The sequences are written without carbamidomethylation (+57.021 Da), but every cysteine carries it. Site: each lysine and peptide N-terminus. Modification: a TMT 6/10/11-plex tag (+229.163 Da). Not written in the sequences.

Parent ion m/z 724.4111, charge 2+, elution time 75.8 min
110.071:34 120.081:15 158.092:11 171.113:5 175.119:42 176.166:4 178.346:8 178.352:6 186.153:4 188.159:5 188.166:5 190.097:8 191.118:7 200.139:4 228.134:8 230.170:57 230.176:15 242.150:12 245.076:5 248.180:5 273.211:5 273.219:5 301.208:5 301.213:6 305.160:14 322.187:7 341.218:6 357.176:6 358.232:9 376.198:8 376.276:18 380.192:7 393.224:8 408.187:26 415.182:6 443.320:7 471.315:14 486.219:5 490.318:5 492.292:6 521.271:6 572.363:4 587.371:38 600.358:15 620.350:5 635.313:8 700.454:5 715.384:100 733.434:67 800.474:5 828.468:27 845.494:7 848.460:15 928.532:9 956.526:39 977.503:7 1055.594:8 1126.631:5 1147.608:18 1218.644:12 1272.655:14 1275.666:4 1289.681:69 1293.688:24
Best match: AGLEDLQVAFR [0.90]
Molecular formula: C62[13C]4H107N16[15N]O19; Calculated mass: 1446.8034 Da; Precursor error: +3.0 ppm; Intensity explained: 62%; Bonds covered: 10 of 10; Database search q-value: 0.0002; Organism: Homo sapiens; Precursor neutral mass: 1446.808 Da
Fragment ions: 120.081 F immonium | 158.092 y1-NH3 | 171.113 GL internal | 175.119 y1 | 200.139 QV-CO internal | 228.134 QV internal | 230.170 whole tag | 242.150 LQ internal | 245.076 ED internal | 273.211 a1 | 301.208 b1 | 305.160 y2-NH3 | 322.187 y2 | 341.218 LQV internal | 357.176 DLQ internal | 358.232 b2 | 376.198 y3-NH3 | 393.224 y3 | 415.182 GLED internal | 443.320 a3 | 471.315 b3 | 486.219 EDLQ internal | 492.292 y4 | 572.363 a4 | 600.358 b4 | 620.350 y5 | 715.384 b5 | 733.434 y6 | 800.474 a6 | 828.468 b6 | 848.460 y7 | 928.532 a7 | 956.526 b7 | 977.503 y8 | 1055.594 b8 | 1126.631 b9 | 1147.608 y10

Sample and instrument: Species in the dataset: Homo sapiens and Mus musculus. The study profiles proteome, phosphoproteome and enriched kinome of estrogen receptor-positive breast cancer patient-derived xenograft tumors, including ESR1 fusion-driven models, to find kinase reprogramming that could be targeted. Tumors were compared in multiplexed TMT experiments with deep fractionation and by targeted kinobead assays. Sample details: material: patient-derived xenograft tumor; clinical group: ER-positive breast cancer; fraction: 04. Digested with trypsin. Fragmentation was carried out by HCD, with LTQ Orbitrap as the instrument.